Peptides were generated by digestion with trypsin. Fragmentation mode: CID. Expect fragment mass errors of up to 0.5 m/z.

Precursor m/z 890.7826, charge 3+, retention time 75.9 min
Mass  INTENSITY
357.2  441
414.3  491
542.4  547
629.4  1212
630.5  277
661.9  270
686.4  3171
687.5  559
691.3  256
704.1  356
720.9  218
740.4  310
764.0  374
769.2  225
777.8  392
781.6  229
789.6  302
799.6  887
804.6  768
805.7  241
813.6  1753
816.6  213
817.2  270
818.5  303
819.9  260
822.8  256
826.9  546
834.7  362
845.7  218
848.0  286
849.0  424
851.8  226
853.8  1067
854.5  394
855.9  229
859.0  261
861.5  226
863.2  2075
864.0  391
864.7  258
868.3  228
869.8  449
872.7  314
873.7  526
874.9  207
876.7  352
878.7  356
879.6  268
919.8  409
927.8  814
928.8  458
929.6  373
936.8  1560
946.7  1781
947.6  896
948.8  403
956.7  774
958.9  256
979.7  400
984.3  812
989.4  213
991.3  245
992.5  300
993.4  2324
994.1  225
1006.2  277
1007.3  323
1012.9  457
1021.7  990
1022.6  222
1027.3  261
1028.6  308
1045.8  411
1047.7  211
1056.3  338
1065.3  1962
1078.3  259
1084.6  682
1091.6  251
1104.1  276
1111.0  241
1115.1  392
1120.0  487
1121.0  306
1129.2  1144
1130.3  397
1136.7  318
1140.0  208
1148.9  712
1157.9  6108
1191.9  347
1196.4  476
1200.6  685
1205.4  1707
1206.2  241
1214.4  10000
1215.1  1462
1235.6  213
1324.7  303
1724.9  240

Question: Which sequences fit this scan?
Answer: SVTIDSLM(ox)KDEGFDAVFIGSGAGLPK
Match probability: 99%

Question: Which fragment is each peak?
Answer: 1214.4 -> b24++; 1157.9 -> b23++; 686.4 -> y8+; 993.4 -> b18++; 863.2 -> b16++; 1065.3 -> b20++; 946.7 -> y10+; 813.6 -> b15++; 1205.4 -> b24-H2O++; 936.8 -> b17++; 629.4 -> y7+; 1129.2 -> b22++; 853.8 -> b16-H2O++; 1021.7 -> b19++; 947.6 -> y10+ M+1; 799.6 -> y9+; 927.8 -> b17-H2O++; 687.5 -> y8+ M+1; 542.4 -> y6+; 414.3 -> y4+; 357.2 -> y3+; 1045.8 -> y11+; 630.5 -> y7+ M+1; 1724.9 -> b16+; 1235.6 -> b11+

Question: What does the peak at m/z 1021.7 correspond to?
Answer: You are looking at b19++ at m/z 1021.7, which corresponds to the first 19 residues (SVTIDSLMKDEGFDAVFIG), charge 2+.